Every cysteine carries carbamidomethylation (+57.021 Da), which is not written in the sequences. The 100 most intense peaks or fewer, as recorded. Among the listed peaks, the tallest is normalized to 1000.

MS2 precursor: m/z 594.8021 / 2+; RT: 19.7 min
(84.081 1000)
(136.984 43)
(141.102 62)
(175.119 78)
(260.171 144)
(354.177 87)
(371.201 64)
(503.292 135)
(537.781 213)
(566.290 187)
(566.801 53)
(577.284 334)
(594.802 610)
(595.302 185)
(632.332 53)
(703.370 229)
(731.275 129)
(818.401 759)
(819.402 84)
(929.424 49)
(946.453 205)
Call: K[+114.0429]QDAESLQR, probability 0.99
Modified residues: a diglycine remnant of ubiquitin on K1 | Calculated mass: 1187.5895 Da | Precursor mass error: +0.2 ppm | Matched intensity: 54% | From protein: Farnesyl pyrophosphate synthase (Fdps, Q920E5) | Residues: 76-84 | Residues the ladder does not order: S6-Q8
Annotation: y1 = 175.119 | b2-NH3 = 354.177 | b2 = 371.201 | y4 = 503.292 | prec^2 = 594.802 | prec^2 M+1 = 595.302 | y5 = 632.332 | y6 = 703.370 | y7 = 818.401 | y7 M+1 = 819.402 | y8-NH3 = 929.424 | y8 = 946.453

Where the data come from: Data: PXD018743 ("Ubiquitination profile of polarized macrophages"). The sample analysed here came from Mus musculus. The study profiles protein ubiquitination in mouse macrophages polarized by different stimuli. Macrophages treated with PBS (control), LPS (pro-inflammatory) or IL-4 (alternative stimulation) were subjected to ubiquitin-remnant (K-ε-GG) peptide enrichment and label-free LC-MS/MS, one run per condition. Sample conditions: material: macrophages; treatment: interleukin-4; extract: K-ε-GG ubiquitin remnant peptide enrichment. The digest was prepared with trypsin. Instrument used: Q Exactive. Fragmentation used: HCD.